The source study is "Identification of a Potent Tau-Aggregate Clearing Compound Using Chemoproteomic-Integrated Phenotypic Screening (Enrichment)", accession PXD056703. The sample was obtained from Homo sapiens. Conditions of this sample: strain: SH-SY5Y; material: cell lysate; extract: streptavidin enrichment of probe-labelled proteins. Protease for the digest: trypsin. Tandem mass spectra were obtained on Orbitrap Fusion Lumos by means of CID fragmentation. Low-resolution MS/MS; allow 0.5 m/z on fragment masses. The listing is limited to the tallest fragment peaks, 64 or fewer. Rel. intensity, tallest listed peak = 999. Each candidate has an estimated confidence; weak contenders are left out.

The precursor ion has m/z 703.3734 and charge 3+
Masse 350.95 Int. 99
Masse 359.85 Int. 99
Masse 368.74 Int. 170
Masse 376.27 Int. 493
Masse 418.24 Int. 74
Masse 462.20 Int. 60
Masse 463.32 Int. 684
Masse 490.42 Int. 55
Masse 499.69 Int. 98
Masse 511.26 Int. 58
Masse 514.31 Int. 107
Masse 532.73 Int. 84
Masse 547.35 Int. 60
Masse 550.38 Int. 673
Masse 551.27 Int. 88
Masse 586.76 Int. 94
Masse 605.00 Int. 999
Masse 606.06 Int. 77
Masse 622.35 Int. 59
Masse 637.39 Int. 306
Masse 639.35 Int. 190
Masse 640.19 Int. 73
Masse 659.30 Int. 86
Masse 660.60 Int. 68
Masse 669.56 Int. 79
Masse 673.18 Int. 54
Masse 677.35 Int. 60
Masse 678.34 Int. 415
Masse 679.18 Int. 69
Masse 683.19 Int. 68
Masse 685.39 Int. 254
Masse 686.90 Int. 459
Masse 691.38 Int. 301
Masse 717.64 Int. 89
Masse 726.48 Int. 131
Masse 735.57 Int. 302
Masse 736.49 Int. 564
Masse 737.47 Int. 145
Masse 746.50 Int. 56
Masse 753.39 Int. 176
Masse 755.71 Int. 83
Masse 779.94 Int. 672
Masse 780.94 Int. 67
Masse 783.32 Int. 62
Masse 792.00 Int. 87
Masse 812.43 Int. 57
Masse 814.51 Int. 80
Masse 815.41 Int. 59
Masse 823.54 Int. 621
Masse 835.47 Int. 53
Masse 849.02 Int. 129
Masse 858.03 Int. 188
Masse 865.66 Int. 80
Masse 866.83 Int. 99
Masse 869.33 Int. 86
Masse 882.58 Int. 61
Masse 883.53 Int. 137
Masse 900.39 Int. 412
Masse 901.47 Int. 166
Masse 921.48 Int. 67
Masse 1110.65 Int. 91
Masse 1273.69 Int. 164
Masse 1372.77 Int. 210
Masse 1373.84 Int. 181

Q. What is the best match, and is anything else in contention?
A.
1. YSQFINFPIYVWSSK(tmt): near certain

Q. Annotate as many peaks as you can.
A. 376.27 y1; 463.32 y2; 550.38 y3; 736.49 y4; 368.74 y4^2; 835.47 y5; 418.24 y5^2; 605.00 y8^2; 678.34 y9^2; 735.57 y10^2; 792.00 y11^2; 865.66 y12^2; 639.35 b5; 753.39 b6; 900.39 b7; 1110.65 b9; 1273.69 b10; 637.39 b10^2; 1372.77 b11; 686.90 b11^2; 779.94 b12^2; 823.54 b13^2; 866.83 b14^2; 669.56 y9-H2O^2; 726.48 y10-H2O^2; 622.35 b5-NH3; 490.42 b8-H2O^2; 814.51 b13-H2O^2; 858.03 b14-H2O^2; 499.69 b8^2 or y6^2; 551.27 y3 M+1; 640.19 b5 M+1; 737.47 y4 M+1; 901.47 b7 M+1; 1373.84 b11 M+1

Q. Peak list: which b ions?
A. b5, b6, b7, b9, b10, b11, b12, b13 and b14.

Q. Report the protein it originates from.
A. Endoplasmin (HSP90B1, P14625), residues 271 to 285.